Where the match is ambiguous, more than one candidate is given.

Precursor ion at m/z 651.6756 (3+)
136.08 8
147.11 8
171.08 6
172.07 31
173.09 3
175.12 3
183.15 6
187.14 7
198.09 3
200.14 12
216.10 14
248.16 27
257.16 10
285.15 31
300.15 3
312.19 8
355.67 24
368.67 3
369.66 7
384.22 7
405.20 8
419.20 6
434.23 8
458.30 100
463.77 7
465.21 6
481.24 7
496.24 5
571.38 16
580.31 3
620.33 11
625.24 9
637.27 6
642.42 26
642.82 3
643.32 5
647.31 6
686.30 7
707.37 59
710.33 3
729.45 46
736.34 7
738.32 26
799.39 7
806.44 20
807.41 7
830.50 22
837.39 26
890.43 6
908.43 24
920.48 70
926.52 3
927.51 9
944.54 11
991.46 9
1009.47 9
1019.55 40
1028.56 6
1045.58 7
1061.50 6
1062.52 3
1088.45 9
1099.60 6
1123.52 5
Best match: TPEHC(+57.02)IVATNTSAIPITK (0.99)
Chemical formula: C84H141N23O28S
Share of listed intensity explained: 52%
Bonds covered: 13 of 17
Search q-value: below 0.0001
Organism: Nasonia vitripennis
Stretches of unproven order: T1-H4, P15-I16
Marked peaks: 147.11 y1, 173.09 int. AT, 198.09 int. TN-H2O, 216.10 int. TN, 248.16 y2, 300.15 a3, 312.19 int. PIT, 369.66 b6++, 419.20 b7++, 458.30 y4, 463.77 y9-H2O++, 465.21 b4, 496.24 b9-H2O++, 571.38 y5, 625.24 b5, 637.27 int. PEHC(+57.02)I, 642.42 y6, 710.33 a6, 729.45 y7, 736.34 int. PEHC(+57.02)IV, 738.32 b6, 830.50 y8, 837.39 b7, 908.43 b8, 926.52 y9-H2O, 927.51 y9-NH3, 944.54 y9, 991.46 b9-H2O, 1009.47 b9, 1028.56 y10-NH3, 1045.58 y10, 1099.60 y11-NH3, 1123.52 b10

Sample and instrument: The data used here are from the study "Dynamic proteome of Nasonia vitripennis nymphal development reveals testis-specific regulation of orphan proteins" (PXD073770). The sample was sourced from Nasonia vitripennis. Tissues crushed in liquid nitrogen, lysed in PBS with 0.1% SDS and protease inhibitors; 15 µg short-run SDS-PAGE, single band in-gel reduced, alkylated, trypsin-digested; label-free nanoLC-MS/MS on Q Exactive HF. The peptides result from digestion with trypsin. The instrument in this experiment was Q Exactive HF.